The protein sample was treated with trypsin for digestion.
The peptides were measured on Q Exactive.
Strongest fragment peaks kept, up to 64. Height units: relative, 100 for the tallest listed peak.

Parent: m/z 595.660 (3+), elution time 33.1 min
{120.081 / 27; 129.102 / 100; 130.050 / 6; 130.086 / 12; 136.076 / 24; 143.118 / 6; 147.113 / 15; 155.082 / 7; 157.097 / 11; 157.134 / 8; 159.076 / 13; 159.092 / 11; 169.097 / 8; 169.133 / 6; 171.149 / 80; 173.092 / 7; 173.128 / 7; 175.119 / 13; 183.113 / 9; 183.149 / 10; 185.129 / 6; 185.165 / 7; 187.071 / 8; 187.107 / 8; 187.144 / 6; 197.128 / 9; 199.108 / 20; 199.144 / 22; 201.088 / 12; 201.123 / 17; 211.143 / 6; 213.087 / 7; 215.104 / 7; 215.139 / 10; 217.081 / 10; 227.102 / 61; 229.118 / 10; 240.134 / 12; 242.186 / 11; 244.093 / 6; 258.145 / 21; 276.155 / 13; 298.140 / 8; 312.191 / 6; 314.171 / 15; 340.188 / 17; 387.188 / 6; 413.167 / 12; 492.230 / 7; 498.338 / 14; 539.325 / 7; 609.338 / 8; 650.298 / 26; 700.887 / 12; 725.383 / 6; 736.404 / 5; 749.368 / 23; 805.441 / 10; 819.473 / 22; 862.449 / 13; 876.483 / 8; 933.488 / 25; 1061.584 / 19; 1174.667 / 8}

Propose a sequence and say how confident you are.
VVDAPEIKAIVGTSEEK (99%)

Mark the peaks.
- 129.102: y1-H2O
- 130.086: y1-NH3
- 147.113: y1
- 171.149: a2
- 199.144: b2
- 258.145: y2-H2O
- 276.155: y2
- 298.140: APE internal
- 314.171: b3
- 340.188: PEI internal
- 387.188: y3-H2O
- 413.167: DAPE internal
- 492.230: y4
- 650.298: y6
- 700.887: y13++
- 736.404: y14++
- 749.368: y7
- 862.449: y8
- 933.488: y9
- 1061.584: y10
- 1174.667: y11

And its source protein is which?
26S proteasome regulatory subunit RPN7 (AA0117_g5265, A0A177DHM7, Alternaria alternata), residues 275 to 291.

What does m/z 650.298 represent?
m/z 650.298, ion y6, the last 6 residues (GTSEEK), charge 1+.